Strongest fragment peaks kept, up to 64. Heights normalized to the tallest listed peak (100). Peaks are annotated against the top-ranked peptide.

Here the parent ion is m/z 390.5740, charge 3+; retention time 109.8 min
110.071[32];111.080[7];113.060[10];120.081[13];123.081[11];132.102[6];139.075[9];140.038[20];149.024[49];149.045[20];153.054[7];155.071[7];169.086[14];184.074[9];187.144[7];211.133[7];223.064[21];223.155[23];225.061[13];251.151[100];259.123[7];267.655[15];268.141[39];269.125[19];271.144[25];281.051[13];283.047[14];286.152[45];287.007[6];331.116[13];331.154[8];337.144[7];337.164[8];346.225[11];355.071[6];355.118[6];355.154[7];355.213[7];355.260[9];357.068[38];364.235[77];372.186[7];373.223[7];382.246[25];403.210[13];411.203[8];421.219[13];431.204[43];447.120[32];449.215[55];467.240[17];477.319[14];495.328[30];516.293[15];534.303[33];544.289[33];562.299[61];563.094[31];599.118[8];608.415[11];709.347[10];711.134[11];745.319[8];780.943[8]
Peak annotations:
| m/z | ion |
|---|---|
| 110.071 | Imm-H |
| 132.102 | y1 |
| 268.141 | b2-H2O |
| 269.125 | b2-NH3 |
| 286.152 | b2 |
| 364.235 | y3-H2O |
| 382.246 | y3 |
| 421.219 | a3 |
| 431.204 | b3-H2O |
| 449.215 | b3 |
| 477.319 | y4-H2O |
| 495.328 | y4 |
| 534.303 | a4 |
| 544.289 | b4-H2O |
| 562.299 | b4 |
| 608.415 | y5 |
Match: ERYLLLHLL
Probability correct: 99%
Formula: C56H92N14O13; Mass error: +2.9 ppm; Backbone bonds with an ion: 6 of 8; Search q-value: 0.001; From protein: Serine/threonine-protein kinase tousled-like 1 (TLK1, Q9UKI8); Position in protein: 454-462; Protein's organism: Homo sapiens; Residues whose order the peaks leave open: E1-R2, H7-L8

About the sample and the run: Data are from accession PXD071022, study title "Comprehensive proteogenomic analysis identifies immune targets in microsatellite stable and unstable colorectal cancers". Sample organism: Homo sapiens. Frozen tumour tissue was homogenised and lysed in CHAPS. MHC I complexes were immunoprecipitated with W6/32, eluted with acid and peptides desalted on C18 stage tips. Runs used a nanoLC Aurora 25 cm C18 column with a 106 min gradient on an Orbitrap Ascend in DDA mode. Experimental condition: material: primary tumor tissue (colon); clinical group: colorectal adenocarcinoma; extract: HLA class I peptides (W6/32 immunoprecipitation). Undigested sample; no protease applied. Acquired on Orbitrap Ascend.